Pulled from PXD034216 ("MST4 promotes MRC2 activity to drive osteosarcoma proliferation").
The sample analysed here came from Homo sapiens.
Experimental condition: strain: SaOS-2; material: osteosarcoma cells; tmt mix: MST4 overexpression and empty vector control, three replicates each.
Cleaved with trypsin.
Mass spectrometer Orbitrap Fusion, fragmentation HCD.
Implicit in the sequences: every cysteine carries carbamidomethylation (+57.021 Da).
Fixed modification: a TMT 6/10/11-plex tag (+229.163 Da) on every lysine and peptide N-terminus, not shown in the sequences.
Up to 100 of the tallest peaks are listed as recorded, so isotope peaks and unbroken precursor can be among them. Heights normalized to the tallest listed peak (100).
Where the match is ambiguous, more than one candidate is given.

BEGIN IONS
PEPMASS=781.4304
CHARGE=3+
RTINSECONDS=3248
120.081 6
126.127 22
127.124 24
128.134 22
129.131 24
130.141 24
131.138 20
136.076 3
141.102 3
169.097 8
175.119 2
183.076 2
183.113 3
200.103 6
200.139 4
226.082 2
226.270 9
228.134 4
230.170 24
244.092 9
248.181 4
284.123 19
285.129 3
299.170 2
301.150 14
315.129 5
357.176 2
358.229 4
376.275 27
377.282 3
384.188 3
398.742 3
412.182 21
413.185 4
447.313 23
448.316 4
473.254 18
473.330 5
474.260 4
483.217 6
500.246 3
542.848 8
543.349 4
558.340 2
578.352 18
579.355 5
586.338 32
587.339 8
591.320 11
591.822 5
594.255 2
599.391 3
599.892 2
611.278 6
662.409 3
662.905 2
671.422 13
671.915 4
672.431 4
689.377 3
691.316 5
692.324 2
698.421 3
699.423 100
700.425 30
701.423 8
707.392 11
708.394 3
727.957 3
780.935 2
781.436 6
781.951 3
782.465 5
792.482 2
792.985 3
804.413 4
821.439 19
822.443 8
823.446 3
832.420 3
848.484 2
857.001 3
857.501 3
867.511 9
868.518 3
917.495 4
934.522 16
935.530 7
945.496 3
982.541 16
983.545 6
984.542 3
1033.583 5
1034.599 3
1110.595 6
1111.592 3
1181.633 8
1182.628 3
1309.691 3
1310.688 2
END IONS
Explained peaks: 376.275 y1 +K, 447.313 y2 +A, 578.352 y3 +M, 707.392 y4 +E, 821.439 y5 +N, 934.522 y6 +L, 1033.583 y7 +V, 358.229 b1 +Q, 473.254 b2 +D, 586.338 b3 +L, 699.423 b4 +L, 867.511 b6 +PA, 982.541 b7 +D, 1110.595 b8 +Q, 1181.633 b9 +A, 1309.691 b10 +Q, 689.377 y4-18, 804.413 y5-17, 917.495 y6-17, 558.340 a3, 671.422 a4, 141.102 internal PA-28, 169.097 internal PA, 200.103 internal QA, 200.139 internal QV-28, 228.134 internal QV, 244.092 internal DQ, 284.123 internal PAD, 299.170 internal AQV, 315.129 internal ADQ, 357.176 internal LNE, 412.182 internal PADQ, 483.217 internal PADQA, 611.278 internal PADQAQ, 230.170 whole tag, 126.127 tag reporter, 127.124 tag reporter, 128.134 tag reporter, 129.131 tag reporter, 130.141 tag reporter, 131.138 tag reporter, 285.129 internal PAD M+1, 377.282 y1 M+1, 413.185 internal PADQ M+1, 448.316 y2 M+1, 474.260 b2 M+1, 579.355 y3 M+1, 587.339 b3 M+1, 672.431 a4 M+1, 700.425 b4 M+1, 701.423 b4 M+2, 708.394 y4 M+1, 822.443 y5 M+1, 823.446 y5 M+2, 868.518 b6 M+1, 935.530 y6 M+1, 983.545 b7 M+1, 984.542 b7 M+2, 1111.592 b8 M+1, 1182.628 b9 M+1, 1310.688 b10 M+1
Putative peptide: QDLLPADQAQVLNEMAK (99%)
Theoretical neutral mass: 2341.2717 Da; Error: -1.0 ppm; Share of listed intensity explained: 82%; Backbone bonds with an ion: 15 of 16; Source protein: Protein TMED8 (TMED8, Q6PL24); Residues: 96-112; Taxon: Homo sapiens; Precursor neutral mass: 2341.269 Da; Order taken from the database: P5-A6